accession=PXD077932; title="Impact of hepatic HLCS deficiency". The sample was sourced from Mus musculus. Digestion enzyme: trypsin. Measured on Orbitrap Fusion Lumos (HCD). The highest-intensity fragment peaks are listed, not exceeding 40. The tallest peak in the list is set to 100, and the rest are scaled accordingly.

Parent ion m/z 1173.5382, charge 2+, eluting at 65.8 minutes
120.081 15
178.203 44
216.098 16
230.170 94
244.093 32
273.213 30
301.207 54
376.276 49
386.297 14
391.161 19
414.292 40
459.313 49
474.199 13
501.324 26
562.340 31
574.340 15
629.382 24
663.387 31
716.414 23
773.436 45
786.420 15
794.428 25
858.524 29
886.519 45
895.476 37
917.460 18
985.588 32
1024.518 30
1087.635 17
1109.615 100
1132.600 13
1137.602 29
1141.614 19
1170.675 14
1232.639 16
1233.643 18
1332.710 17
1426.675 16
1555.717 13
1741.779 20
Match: NEFTLGEEC[Carbamidomethyl]ELETMTGEK[TMT6plex]
Assignment confidence: firm, 99%
Next best: nothing close
Error: +0.5 ppm
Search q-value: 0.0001
Protein's organism: Mus musculus
Residues the ladder does not order: N1-E2, T4-L5, G6-E7, C9-E10, G16-E17
Matched peaks: F immonium 120.081 | a2 216.098 | whole tag 230.170 | b2 244.093 | y1 376.276 | b3 391.161 | b4-H2O 474.199 | y3 562.340 | y4 663.387 | y5 794.428 | y6 895.476 | y7 1024.518 | y8 1137.602 | y10 1426.675 | y11 1555.717 | y13 1741.779